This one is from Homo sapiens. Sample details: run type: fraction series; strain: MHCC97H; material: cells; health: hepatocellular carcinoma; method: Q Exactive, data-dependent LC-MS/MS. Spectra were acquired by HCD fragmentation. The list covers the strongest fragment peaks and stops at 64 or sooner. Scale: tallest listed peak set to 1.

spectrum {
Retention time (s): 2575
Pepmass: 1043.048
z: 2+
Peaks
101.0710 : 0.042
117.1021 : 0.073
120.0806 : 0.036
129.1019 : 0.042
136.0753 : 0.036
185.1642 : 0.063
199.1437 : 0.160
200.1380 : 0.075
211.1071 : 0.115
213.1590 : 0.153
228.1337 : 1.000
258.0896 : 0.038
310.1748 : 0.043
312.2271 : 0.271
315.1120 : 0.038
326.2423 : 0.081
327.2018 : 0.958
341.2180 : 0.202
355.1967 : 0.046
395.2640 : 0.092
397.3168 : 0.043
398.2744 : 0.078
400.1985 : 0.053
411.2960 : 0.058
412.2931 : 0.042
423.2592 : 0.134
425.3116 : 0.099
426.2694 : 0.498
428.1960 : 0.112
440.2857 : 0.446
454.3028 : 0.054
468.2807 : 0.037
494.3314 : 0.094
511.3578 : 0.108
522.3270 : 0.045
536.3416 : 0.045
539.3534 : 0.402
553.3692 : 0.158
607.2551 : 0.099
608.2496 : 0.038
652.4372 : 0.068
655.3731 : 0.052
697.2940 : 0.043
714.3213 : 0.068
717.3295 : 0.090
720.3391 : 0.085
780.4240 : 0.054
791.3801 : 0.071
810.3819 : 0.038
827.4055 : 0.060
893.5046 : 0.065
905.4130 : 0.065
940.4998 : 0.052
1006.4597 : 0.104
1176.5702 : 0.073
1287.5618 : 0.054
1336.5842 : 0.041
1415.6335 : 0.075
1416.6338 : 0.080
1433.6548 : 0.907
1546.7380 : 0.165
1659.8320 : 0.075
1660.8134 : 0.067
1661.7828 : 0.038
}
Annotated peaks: y5 607.26, y6 720.34, y7 791.38, y8 905.41, y9 1006.46, y11 1176.57, y13 1433.65, y13 2+ 717.33, y14 1546.74, y15 1659.83, b2 228.13, b3 327.20, b4 426.27, b5 539.35, b6 652.44, y1-H2O 129.10, y13-H2O 1415.63, y13-NH3 1416.63, b2-NH3 211.11, b3-NH3 310.17, b5-NH3 522.33, a2 200.14, a4 398.27, a5 511.36, internal VI-CO 185.16, internal VV 199.14, internal VI 213.16, internal PC(+57.02) 258.09, internal VVI 312.23, internal PC(+57.02)G 315.11, internal VII 326.24, internal VVII 425.31, internal IPC(+57.02)G 428.20, internal QVVI 440.29, imm Q 101.07
Possible identities:
  VQVVIIPC(+57.02)GITNALSEEDK, near certain, 99%
Chemical formula: C90H153N23O31S | Monoisotopic mass: 2084.0824 Da | Backbone bonds with an ion: 11 of 18 | Protein: Bifunctional glutamate/proline--tRNA ligase (EPRS1, P07814) | Organism: Homo sapiens | Observed mass: 2084.081 Da | Order not fixed by the main ion series: V1-Q2, P7-C8, G9-I10, S15-K19